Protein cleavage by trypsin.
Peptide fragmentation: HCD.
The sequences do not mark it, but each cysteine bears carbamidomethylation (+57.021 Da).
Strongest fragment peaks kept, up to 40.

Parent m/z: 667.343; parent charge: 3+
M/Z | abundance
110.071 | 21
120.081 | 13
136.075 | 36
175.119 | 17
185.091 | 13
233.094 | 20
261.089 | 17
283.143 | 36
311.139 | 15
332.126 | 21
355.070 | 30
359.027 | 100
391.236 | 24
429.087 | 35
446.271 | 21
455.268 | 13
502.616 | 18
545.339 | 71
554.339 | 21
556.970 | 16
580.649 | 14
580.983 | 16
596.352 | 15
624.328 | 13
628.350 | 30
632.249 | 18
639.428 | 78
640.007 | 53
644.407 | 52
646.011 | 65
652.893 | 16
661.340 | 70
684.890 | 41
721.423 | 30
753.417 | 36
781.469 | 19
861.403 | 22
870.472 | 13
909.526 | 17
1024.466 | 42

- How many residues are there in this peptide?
  It has 18 residues.

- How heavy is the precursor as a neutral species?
  Subtract 1.00728 from the m/z and multiply the result by 3: 1999.007 Da.

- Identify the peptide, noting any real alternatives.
  1. EMAYHLAKM(ox)GAHVVVTAR (prob. 99%)

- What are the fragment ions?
  Imm-H	110.071
Imm-Y	136.075
y_1	175.119
a_2	233.094
b_2	261.089
b_3	332.126
y_7^2	391.236
y_4	446.271
y_9^2	455.268
y_5	545.339
y_15^3	556.970
y_16^3	580.649
y_16^3 M+1	580.983
y_12-CH4SO^2	596.352
y_17^3	624.328
y_12^2	628.350
b_5	632.249
y_6	644.407
precursor-CH4SO^3	646.011
y_13-CH4SO^2	652.893
precursor-H2O^3	661.340
y_13^2	684.890
y_14-CH4SO^2	721.423
y_14^2	753.417
y_7	781.469
y_16^2	870.472
y_9	909.526